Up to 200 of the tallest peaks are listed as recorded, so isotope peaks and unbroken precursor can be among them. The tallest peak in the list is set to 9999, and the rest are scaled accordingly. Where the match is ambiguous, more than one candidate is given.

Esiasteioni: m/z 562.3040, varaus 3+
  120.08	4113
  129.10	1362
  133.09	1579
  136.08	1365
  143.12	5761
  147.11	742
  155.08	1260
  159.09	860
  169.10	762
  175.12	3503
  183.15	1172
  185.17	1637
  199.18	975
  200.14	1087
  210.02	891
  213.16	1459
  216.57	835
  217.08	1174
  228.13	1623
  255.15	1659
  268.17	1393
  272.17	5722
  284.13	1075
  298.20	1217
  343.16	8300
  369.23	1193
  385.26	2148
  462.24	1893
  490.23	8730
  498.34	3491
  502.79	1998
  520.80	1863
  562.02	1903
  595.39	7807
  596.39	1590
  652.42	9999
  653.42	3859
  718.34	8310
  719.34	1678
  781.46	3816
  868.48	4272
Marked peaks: 175.12 [y1]; 272.17 [y2]; 385.26 [y3]; 498.34 [y4]; 595.39 [y5]; 298.20 [y5++]; 652.42 [y6]; 781.46 [y7]; 868.48 [y8]; 228.13 [b2]; 343.16 [b3]; 490.23 [b4]; 718.34 [b6]; 255.15 [y2-NH3]; 143.12 [a1]; 200.14 [a2]; 462.24 [a4]; 155.08 [int. GP]; 217.08 [int. SE]; 268.17 [int. GPL]; 284.13 [int. EGP]; 120.08 [imm F]; 596.39 [y5 M+1]; 653.42 [y6 M+1]
Peptide candidates:
  [+57.0215]-IGDFIDVSEGPLIPR 0.75
Precursor neutral mass: 1683.890 Da

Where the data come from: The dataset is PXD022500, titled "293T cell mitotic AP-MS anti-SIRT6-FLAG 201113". The origin of the sample is Homo sapiens. Sample conditions: strain: HEK293T; material: cells; treatment: paclitaxel (mitotic arrest); time: mitosis; medium: DMEM with 10% fetal bovine serum; extract: anti-FLAG immunoprecipitation, in-gel digest. Digestion enzyme: trypsin. Precursors were fragmented using HCD; instrument: Q Exactive HF.